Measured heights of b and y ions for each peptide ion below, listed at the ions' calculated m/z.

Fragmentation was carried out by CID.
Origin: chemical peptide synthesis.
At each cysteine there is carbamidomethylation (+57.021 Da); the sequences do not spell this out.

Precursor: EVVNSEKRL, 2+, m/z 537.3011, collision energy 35
229.118 (20) [b2]
288.203 (20) [y2]
328.187 (7) [b3]
373.711 (33) [y6 2+]
416.298 (87) [y3]
423.246 (100) [y7 2+]
471.754 (93) [b8 2+]
472.780 (47) [y8 2+]
545.341 (13) [y4]
632.373 (40) [y5]
658.304 (13) [b6]
746.416 (67) [y6]
845.484 (47) [y7]

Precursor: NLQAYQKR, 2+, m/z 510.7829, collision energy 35
175.119 (13) [y1]
228.134 (16) [b2]
297.672 (3) [y4 2+]
303.214 (10) [y2]
356.193 (27) [b3]
397.219 (34) [y6 2+]
423.727 (3) [b7 2+]
427.230 (13) [b4]
431.272 (19) [y3]
453.761 (49) [y7 2+]
590.293 (6) [b5]
594.336 (47) [y4]
665.373 (100) [y5]
718.352 (3) [b6]
793.432 (86) [y6]
846.447 (1) [b7]

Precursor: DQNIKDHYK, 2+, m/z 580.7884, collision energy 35
244.093 (28) [b2]
310.176 (12) [y2]
358.136 (24) [b3]
426.204 (8) [b7 2+]
447.235 (68) [y3]
459.246 (20) [y7 2+]
471.220 (32) [b4]
507.736 (4) [b8 2+]
523.275 (84) [y8 2+]
562.262 (100) [y4]
599.315 (16) [b5]
690.357 (44) [y5]
714.342 (52) [b6]
803.441 (8) [y6]
851.401 (32) [b7]
917.484 (24) [y7]
1014.464 (24) [b8]

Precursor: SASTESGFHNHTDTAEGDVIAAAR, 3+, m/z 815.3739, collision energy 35
246.156 (2) [y2]
300.695 (2) [y6 2+]
317.193 (5) [y3]
388.230 (14) [y4]
476.199 (2) [b5]
501.314 (31) [y5]
509.715 (2) [b10 2+]
537.283 (1) [y11 2+]
563.231 (4) [b6]
578.244 (6) [b11 2+]
594.796 (1) [y12 2+]
600.383 (24) [y6]
620.252 (5) [b7]
628.768 (13) [b12 2+]
645.320 (1) [y13 2+]
686.282 (32) [b13 2+]
713.850 (6) [y14 2+]
715.410 (19) [y7]
736.805 (19) [b14 2+]
767.321 (3) [b8]
770.871 (15) [y15 2+]
772.324 (2) [b15 2+]
772.431 (100) [y8]
836.845 (44) [b16 2+]
839.401 (18) [y16 2+]
865.356 (14) [b17 2+]
901.474 (49) [y9]
904.380 (14) [b9]
912.935 (10) [y17 2+]
922.870 (31) [b18 2+]
941.446 (34) [y18 2+]
972.511 (53) [y10]
984.962 (61) [y19 2+]
1018.422 (2) [b10]
1028.946 (18) [b20 2+]
1049.483 (24) [y20 2+]
1064.464 (8) [b21 2+]
1073.559 (30) [y11]
1100.007 (23) [y21 2+]
1135.501 (10) [b23 2+]
1143.523 (24) [y22 2+]
1155.481 (6) [b11]
1188.585 (16) [y12]
1289.633 (8) [y13]
1371.556 (2) [b13]

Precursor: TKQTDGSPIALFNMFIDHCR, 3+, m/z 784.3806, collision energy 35
230.150 (8) [b2]
335.150 (5) [y2]
350.663 (2) [y5 2+]
358.208 (11) [b3]
359.672 (2) [b7 2+]
424.198 (5) [y6 2+]
459.256 (5) [b4]
464.740 (2) [b9 2+]
472.209 (18) [y3]
489.718 (7) [y7 2+]
500.259 (2) [b10 2+]
546.739 (5) [y8 2+]
556.801 (7) [b11 2+]
574.283 (25) [b5]
587.235 (18) [y4]
620.273 (13) [y9 2+]
630.335 (2) [b12 2+]
676.816 (7) [y10 2+]
687.357 (10) [b13 2+]
700.320 (18) [y5]
712.334 (11) [y11 2+]
718.337 (11) [b7]
752.877 (13) [b14 2+]
768.876 (5) [y12 2+]
815.389 (3) [b8]
817.403 (34) [y13 2+]
826.411 (3) [b15 2+]
847.388 (20) [y6]
860.919 (5) [y14 2+]
882.953 (3) [b16 2+]
889.429 (77) [y15 2+]
928.473 (5) [b9]
940.467 (5) [b17 2+]
946.943 (36) [y16 2+]
978.428 (8) [y7]
997.467 (100) [y17 2+]
999.511 (7) [b10]
1008.996 (5) [b18 2+]
1061.496 (98) [y18 2+]
1089.011 (2) [b19 2+]
1092.471 (13) [y8]
1112.595 (8) [b11]
1125.543 (5) [y19 2+]
1239.540 (10) [y9]
1259.663 (2) [b12]
1352.624 (2) [y10]
1423.661 (5) [y11]
1633.798 (2) [y13]

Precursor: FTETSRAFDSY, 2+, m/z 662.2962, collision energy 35
249.123 (23) [b2]
269.113 (49) [y2]
378.166 (6) [b3]
379.677 (3) [y6 2+]
384.140 (26) [y3]
470.730 (2) [b8 2+]
479.214 (11) [b4]
528.243 (23) [b9 2+]
531.209 (21) [y4]
538.238 (11) [y9 2+]
566.246 (4) [b5]
571.759 (69) [b10 2+]
588.762 (9) [y10 2+]
602.246 (21) [y5]
722.347 (35) [b6]
758.347 (15) [y6]
793.384 (45) [b7]
845.379 (32) [y7]
940.452 (100) [b8]
946.427 (45) [y8]
1055.479 (67) [b9]
1075.469 (59) [y9]
1142.511 (25) [b10]
1176.517 (6) [y10]

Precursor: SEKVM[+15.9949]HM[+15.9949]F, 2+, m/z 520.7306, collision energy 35
217.082 (19) [b2]
222.626 (25) [b4 2+]
313.122 (31) [y2]
345.177 (12) [b3]
364.673 (12) [b6 2+]
412.693 (100) [y6 2+]
438.191 (94) [b7 2+]
444.245 (31) [b4]
450.181 (44) [y3]
477.215 (6) [y7 2+]
591.281 (25) [b5]
597.216 (38) [y4]
696.284 (50) [y5]
728.340 (50) [b6]
824.379 (19) [y6]

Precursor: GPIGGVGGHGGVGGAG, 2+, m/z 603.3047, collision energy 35
204.098 (1) [y3]
261.119 (10) [y4]
268.166 (8) [b3]
325.187 (6) [b4]
360.188 (3) [y5]
382.208 (8) [b5]
417.209 (3) [y6]
423.714 (3) [b11 2+]
469.726 (2) [y13 2+]
473.249 (11) [b12 2+]
474.231 (12) [y7]
481.277 (31) [b6]
501.759 (9) [b13 2+]
526.268 (6) [y14 2+]
530.270 (24) [b14 2+]
538.298 (7) [b7]
565.789 (100) [b15 2+]
574.794 (8) [y15 2+]
595.320 (14) [b8]
611.290 (5) [y8]
668.311 (16) [y9]
725.333 (80) [y10]
732.379 (19) [b9]
789.400 (7) [b10]
824.401 (17) [y11]
846.422 (9) [b11]
881.422 (30) [y12]
938.444 (85) [y13]
945.490 (48) [b12]
1002.512 (10) [b13]
1051.528 (10) [y14]
1059.533 (5) [b14]

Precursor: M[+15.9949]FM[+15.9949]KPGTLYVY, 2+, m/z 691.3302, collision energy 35
281.150 (8) [y2]
295.111 (3) [b2]
442.146 (8) [b3]
444.213 (3) [y3]
469.727 (5) [b8 2+]
544.278 (1) [y9 2+]
551.259 (65) [b9 2+]
557.297 (2) [y4]
570.241 (10) [b4]
600.793 (100) [b10 2+]
812.419 (8) [y7]
825.363 (5) [b7]
938.447 (14) [b8]
940.514 (4) [y8]
1087.549 (3) [y9]
1101.511 (19) [b9]
1200.579 (2) [b10]

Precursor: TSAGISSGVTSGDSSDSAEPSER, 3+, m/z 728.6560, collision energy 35
244.627 (2) [y4 2+]
304.162 (2) [y2]
317.146 (6) [b4]
344.667 (1) [y6 2+]
391.194 (2) [y3]
430.230 (21) [b5]
445.696 (2) [y8 2+]
488.246 (71) [y4]
489.212 (20) [y9 2+]
517.262 (5) [b6]
532.728 (4) [y10 2+]
590.242 (6) [y11 2+]
604.294 (6) [b7]
617.289 (39) [y5]
618.752 (21) [y12 2+]
661.315 (7) [b8]
662.268 (14) [y13 2+]
688.326 (55) [y6]
712.792 (30) [y14 2+]
760.384 (20) [b9]
762.326 (8) [y15 2+]
775.358 (25) [y7]
790.837 (13) [y16 2+]
834.353 (23) [y17 2+]
861.431 (7) [b10]
877.869 (100) [y18 2+]
890.385 (10) [y8]
934.411 (7) [y19 2+]
948.463 (5) [b11]
962.922 (37) [y20 2+]
977.417 (7) [y9]
998.440 (55) [y21 2+]
1005.485 (8) [b12]
1041.957 (4) [y22 2+]
1064.449 (2) [y10]
1120.512 (6) [b13]
1294.576 (1) [b15]
1696.714 (2) [b19]

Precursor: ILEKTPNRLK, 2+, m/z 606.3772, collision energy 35
227.175 (20) [b2]
356.218 (18) [b3]
364.724 (5) [y6 2+]
416.298 (5) [y3]
428.772 (18) [y7 2+]
476.782 (8) [b8 2+]
484.313 (52) [b4]
493.293 (50) [y8 2+]
530.341 (8) [y4]
533.324 (22) [b9 2+]
549.835 (25) [y9 2+]
585.361 (52) [b5]
627.394 (100) [y5]
728.441 (88) [y6]
856.536 (27) [y7]
952.557 (5) [b8]
985.579 (27) [y8]
1065.641 (8) [b9]

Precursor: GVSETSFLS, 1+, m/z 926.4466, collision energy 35
474.219 (3) [b5]
554.282 (3) [y5]
561.251 (4) [b6]
683.325 (2) [y6]
708.320 (29) [b7]
770.357 (5) [y7]
821.404 (100) [b8]

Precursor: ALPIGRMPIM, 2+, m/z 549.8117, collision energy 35
263.142 (1) [y2]
360.195 (2) [y3]
457.751 (100) [y8 2+]
475.286 (4) [b9 2+]
704.358 (3) [y6]
739.428 (1) [b7]
914.495 (3) [y8]
949.565 (2) [b9]